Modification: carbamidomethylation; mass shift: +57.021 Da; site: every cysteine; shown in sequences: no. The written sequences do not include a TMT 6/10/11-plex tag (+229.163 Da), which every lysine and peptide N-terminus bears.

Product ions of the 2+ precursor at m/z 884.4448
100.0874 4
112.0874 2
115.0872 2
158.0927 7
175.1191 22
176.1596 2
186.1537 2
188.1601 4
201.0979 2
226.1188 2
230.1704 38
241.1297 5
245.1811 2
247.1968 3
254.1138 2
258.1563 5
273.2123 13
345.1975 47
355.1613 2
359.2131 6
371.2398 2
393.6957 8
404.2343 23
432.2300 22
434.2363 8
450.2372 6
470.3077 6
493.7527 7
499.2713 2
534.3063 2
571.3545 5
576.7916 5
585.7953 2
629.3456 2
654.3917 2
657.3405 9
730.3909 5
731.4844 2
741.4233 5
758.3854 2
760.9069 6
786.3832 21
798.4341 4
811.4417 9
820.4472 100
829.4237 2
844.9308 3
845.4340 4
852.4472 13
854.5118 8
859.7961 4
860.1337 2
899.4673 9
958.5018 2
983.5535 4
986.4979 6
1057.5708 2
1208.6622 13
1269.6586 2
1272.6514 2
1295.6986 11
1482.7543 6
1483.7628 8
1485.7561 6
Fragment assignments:
112.0874: R-NH3 immonium
158.0927: y1-NH3
175.1191: y1
230.1704: whole tag
258.1563: y2-CH4SO
345.1975: b1
355.1613: int PQE
371.2398: y3-CH4SO
404.2343: a2
432.2300: b2
470.3077: y4-CH4SO
534.3063: y4
571.3545: y5-CH4SO
629.3456: a4
657.3405: b4
758.3854: a5
786.3832: b5
852.4472: precursor-CH4SO^2
899.4673: b6
958.5018: a7
986.4979: b7
1269.6586: b10-CH4SO
Call: DSPQELSM[Oxidation]TVIM[Oxidation]R, probability 99%
Elemental formula: C70[13C]4H127N18[15N]O26S2
Calculated monoisotopic mass: 1766.8746 Da
Matched intensity: 46%
Bond coverage: 8 of 12
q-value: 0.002
Source protein: CMRF35-like molecule 9 (Cd300lg, Q1ERP8)
Location: 82-94
Taxon: Mus musculus
Observed mass: 1766.875 Da
Stretches of unproven order: P3-Q4, M8-T9, V10-M12

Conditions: Material from Mus musculus was analysed. Recorded for this sample: strain: C57BL/6 background; material: tibialis anterior muscle; health: mixed: healthy and Duchenne muscular dystrophy models; time: 80 weeks of age; multiplexed genotypes: wild type, mdx, mdx52 (3 mice each); fraction: IEF fraction 31. The protease used was trypsin. The fragmentation method was HCD, and the measurements were made on Q Exactive.